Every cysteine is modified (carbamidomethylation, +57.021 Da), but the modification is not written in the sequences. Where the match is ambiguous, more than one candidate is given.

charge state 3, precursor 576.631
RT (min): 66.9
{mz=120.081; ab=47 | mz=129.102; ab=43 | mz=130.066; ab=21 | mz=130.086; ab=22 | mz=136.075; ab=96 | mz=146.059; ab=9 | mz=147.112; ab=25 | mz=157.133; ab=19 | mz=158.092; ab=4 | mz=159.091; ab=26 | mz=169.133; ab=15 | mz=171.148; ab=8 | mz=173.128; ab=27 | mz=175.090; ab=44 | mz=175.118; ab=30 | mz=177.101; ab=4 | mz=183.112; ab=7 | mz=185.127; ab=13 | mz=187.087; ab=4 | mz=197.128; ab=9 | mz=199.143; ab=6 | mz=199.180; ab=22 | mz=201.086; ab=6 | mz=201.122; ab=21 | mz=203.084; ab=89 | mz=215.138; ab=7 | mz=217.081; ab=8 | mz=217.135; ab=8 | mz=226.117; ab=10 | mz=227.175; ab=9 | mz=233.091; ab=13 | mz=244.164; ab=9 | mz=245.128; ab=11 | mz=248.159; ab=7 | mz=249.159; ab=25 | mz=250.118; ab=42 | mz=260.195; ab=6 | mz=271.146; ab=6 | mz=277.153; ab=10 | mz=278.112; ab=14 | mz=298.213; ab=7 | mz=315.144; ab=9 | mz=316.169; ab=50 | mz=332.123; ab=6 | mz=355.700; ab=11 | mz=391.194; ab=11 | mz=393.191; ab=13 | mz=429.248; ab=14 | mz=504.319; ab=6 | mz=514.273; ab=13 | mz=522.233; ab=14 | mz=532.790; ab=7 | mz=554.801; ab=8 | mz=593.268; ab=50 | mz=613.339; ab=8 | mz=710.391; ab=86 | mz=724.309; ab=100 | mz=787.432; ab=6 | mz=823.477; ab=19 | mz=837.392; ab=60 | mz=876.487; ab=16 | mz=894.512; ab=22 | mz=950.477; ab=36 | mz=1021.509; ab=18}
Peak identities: 136.075 imm Y; 710.391 y6; 250.118 a2; 175.118 y1; 159.091 imm W; 894.512 y8; 823.477 y7; 278.112 b2; 514.273 y4; 391.194 b3; 355.700 y6++; 315.144 internal GWA; 613.339 y5; 158.092 y1-NH3
Top hit: NYLAEGWALPVTHTR
ID confidence: confident
Lower-ranked matches: -
Mods: none | Molecular formula: C79H118N22O22 | Monoisotopic mass: 1726.8791 Da | Organism: Mus musculus | Precursor neutral mass: 1726.871 Da | Residues the ladder does not order: N1-Y2, A4-W7, T12-T14
Probable co-eluting peptide: MALLMAEMSR, 2+, precursor 576.78. Ions: 203.084 b2; 316.169 b3; 393.191 y3; 429.248 b4; 522.233 y4; 593.268 y5; 724.309 y6; 837.392 y7; 950.477 y8; 1021.509 y9

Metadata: The material is from Mus musculus. Recorded for this sample: material: male germ cells; fraction: fraction 4. Peptides were produced with trypsin as the protease. Spectra from Q Exactive HF, fragmentation method HCD.